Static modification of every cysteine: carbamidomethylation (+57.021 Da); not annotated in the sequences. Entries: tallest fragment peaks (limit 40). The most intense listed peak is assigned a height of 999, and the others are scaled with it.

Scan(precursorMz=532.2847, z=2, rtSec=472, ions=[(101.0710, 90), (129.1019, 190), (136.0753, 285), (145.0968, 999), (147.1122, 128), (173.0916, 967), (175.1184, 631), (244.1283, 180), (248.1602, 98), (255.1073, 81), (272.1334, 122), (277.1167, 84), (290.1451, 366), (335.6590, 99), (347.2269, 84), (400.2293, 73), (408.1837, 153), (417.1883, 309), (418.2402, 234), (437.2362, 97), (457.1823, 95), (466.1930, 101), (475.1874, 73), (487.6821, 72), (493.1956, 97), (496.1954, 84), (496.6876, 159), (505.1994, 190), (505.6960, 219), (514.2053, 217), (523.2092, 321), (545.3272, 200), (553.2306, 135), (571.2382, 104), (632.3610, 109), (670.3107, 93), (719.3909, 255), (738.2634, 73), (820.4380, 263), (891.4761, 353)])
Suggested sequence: TAATSSPTVTK
Match confidence: almost certain, 99%
Modified residues: none
Molecular formula: C44H78N12O18
Calculated mass: 1062.5557 Da
Mass error: -0.8 ppm
Share of listed intensity explained: 46%
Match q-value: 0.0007
Measured neutral mass: 1062.555 Da
Specificity: one end was not made by the enzyme
Residues whose order the peaks leave open: T1-A2, P7-T8
What each peak is: 145.10 = a2, 173.09 = b2, 891.48 = y9, 820.44 = y8, 719.39 = y7, 545.33 = y5, 129.10 = y1-H2O, 244.13 = b3, 147.11 = y1, 632.36 = y6, 248.16 = y2, 437.24 = y9-H2O²⁺, 347.23 = y3

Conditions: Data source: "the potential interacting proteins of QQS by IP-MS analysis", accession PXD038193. The sample derives from Arabidopsis thaliana. The sample: material: anthers; time: flower stage 12-15; genotype: QQS overexpression (35S:QQS-Flag); extract: anti-FLAG immunoprecipitation. Digested with trypsin. How were the spectra acquired? On LTQ, using HCD.